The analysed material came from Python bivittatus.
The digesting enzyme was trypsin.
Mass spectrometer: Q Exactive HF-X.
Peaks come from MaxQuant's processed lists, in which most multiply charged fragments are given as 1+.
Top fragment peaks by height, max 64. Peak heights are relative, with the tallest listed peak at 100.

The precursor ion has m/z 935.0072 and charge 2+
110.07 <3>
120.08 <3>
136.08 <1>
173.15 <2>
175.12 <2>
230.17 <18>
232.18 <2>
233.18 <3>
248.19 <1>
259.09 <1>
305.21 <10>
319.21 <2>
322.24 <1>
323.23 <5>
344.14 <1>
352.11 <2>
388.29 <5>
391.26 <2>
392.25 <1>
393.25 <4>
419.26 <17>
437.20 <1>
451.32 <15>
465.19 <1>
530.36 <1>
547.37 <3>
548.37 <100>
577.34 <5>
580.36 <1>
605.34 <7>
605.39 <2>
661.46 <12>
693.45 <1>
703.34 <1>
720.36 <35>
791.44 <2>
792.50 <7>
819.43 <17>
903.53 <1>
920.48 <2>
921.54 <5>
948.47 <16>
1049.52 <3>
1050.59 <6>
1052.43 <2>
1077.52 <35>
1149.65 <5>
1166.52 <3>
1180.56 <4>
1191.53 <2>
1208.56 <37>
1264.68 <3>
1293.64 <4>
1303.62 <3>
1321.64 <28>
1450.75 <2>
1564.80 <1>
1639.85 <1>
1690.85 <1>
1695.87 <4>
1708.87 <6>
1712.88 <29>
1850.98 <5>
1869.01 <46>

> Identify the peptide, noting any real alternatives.
[+304.2071]-NWDVEEMLPK[+304.2071]
Chance of being right: 99%

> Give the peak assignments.
259.09,EE internal
305.21,whole tag
344.14,DVE internal
391.26,a1
419.26,b1
451.32,y1
530.36,y2-18
548.37,y2
577.34,a2
605.34,b2
661.46,y3
703.34,b3-17
720.36,b3
791.44,a4
792.50,y4
819.43,b4
903.53,y5-18
920.48,a5
921.54,y5
948.47,b5
1049.52,a6
1050.59,y6
1077.52,b6
1149.65,y7
1180.56,a7
1191.53,b7-17
1208.56,b7
1264.68,y8
1293.64,a8
1321.64,b8
1450.75,y9
1869.01,p

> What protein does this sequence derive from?
Alpha-sarcoglycan isoform X1 (SGCA, A0A9F2NVR6), residues 149 to 158.

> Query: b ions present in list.
b1, b2, b3, b4, b5, b6, b7 and b8.

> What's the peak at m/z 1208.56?
You are looking at b7 at m/z 1208.56, which corresponds to the first 7 residues (NWDVEEM), charge 1+.

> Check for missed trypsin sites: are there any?
Zero missed sites.